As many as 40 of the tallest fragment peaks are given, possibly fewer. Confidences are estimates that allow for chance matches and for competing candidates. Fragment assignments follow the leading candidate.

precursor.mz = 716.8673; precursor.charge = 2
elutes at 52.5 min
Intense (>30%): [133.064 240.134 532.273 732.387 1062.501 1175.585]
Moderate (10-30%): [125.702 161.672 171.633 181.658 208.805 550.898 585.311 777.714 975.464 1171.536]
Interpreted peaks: y5 = 532.27 | y7 +SL = 732.39 | y9 +DQ = 975.46 | y10 +S = 1062.50 | y11 +L = 1175.59 | b3-H2O = 240.13
Ranked matches:
* ASVLSDQSLPNSSK (prob. 0.90)
Mass error: -0.3 ppm; Cleavages seen: 5 of 13; Neutral mass: 1431.720 Da; Order not shown by the fragments: A1-V3, D6-Q7, S8-L9, P10-K14

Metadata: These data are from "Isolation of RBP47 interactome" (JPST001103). The sample comes from Arabidopsis thaliana. Sample details: material: leaf; extract: anti-GFP immunoprecipitate, on-bead tryptic digest. Proteolytic enzyme: trypsin. Mass spectrometer: LTQ Orbitrap.